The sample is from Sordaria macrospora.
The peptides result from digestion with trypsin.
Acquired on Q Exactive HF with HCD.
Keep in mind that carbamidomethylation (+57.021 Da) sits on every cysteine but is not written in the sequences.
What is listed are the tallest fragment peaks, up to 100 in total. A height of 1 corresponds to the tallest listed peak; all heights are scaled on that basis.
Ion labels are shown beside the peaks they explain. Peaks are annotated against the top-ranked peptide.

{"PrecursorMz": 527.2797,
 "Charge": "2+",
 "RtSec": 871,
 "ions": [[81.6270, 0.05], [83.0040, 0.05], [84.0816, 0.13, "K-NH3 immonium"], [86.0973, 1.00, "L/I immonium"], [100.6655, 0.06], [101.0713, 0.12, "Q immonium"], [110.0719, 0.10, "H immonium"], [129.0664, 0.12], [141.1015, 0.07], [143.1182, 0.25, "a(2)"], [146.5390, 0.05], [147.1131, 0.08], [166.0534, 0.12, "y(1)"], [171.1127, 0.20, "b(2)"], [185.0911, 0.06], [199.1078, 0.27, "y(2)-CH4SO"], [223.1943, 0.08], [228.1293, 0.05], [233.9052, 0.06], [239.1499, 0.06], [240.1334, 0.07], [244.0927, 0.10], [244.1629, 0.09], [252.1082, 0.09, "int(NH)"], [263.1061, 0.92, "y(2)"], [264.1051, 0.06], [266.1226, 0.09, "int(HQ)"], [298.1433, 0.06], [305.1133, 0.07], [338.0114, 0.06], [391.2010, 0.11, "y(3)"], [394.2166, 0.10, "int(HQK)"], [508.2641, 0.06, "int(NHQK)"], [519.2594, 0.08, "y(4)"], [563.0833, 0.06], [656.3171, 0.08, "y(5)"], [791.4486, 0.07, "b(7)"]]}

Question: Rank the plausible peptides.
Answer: IGINHQKPM[Oxidation] - 99%